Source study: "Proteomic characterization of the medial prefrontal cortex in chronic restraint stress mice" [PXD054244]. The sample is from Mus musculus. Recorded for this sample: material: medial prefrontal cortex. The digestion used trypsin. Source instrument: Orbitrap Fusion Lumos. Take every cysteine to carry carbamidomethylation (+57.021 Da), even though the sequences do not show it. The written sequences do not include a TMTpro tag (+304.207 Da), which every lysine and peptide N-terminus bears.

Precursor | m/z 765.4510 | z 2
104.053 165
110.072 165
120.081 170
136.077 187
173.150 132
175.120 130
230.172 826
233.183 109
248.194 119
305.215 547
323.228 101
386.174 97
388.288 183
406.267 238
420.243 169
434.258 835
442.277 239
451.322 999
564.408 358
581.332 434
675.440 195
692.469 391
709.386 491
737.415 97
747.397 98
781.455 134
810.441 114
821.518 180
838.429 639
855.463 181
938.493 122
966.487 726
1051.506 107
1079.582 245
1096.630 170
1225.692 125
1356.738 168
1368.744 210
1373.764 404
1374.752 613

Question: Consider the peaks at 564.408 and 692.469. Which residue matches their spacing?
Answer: Observed 128.061, residue mass 128.059, matched to glutamine (Q).

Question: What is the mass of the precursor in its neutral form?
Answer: Neutral mass = 2 × (m/z − 1.00728) = 1528.887 Da.

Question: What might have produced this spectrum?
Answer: EFQEQLK, 0.99

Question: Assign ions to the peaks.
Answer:
120.081,immonium F
305.215,tag ion
406.267,a1
434.258,b1
451.322,y1
564.408,y2
581.332,b2
675.440,y3-NH3
692.469,y3
709.386,b3
821.518,y4
838.429,b4
938.493,a5
966.487,b5
1079.582,b6
1096.630,y6

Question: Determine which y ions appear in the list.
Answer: y1, y2, y3, y4 and y6.

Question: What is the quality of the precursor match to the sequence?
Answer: Expected m/z 765.4446; deviation +8.4 ppm.